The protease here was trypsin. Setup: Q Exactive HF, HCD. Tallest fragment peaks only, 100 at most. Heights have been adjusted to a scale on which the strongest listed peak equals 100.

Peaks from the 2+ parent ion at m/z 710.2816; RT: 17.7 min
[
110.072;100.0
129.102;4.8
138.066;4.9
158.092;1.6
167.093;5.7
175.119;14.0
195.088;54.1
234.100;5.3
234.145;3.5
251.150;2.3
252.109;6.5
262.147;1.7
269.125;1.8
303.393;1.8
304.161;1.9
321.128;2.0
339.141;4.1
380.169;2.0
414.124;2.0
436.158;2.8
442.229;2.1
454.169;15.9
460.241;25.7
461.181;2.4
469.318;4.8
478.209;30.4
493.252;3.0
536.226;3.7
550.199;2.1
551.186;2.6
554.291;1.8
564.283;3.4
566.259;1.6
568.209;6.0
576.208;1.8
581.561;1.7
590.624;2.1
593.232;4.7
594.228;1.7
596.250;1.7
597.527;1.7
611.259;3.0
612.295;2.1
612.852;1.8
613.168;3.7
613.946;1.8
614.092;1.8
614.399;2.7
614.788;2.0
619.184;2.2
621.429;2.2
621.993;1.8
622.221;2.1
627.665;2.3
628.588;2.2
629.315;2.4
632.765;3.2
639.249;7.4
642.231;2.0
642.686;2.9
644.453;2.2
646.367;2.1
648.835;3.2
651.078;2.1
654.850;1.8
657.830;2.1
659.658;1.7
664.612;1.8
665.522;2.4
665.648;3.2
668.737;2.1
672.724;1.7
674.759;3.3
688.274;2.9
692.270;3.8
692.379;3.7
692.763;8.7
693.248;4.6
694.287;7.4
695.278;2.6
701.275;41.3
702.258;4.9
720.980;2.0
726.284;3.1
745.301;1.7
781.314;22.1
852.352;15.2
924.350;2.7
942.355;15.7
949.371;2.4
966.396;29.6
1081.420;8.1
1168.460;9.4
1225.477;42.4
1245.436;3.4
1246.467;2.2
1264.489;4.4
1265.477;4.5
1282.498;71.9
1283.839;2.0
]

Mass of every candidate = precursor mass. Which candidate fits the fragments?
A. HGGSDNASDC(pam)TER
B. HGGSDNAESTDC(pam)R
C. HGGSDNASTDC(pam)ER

Option C, HGGSDNASTDC(pam)ER.

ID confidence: 90%
Interpreted peaks:
ion	m/z
imm(H)	110.072
y12	1282.498
b2	195.088
y11	1225.477
precursor-H2O^2	701.275
y3	478.209
y8	966.396
y6	781.314
b5	454.169
b10	942.355
y7	852.352
y1	175.119
y10	1168.460
y9	1081.420
b7	639.249
y5	694.287
b3	252.109
b6	568.209
a2	167.093
b3-H2O	234.100
y4	593.232
y12-NH3	1265.477
y12-H2O	1264.489
b4	339.141
b12	1245.436
b8	726.284
b5-H2O	436.158
b10-H2O	924.350
b6-NH3	551.186
y8-NH3	949.371
y3-NH3	461.181
b6-H2O	550.199
b7-NH3	622.221
b4-H2O	321.128
y2	304.161
y4-NH3	576.208
y1-NH3	158.092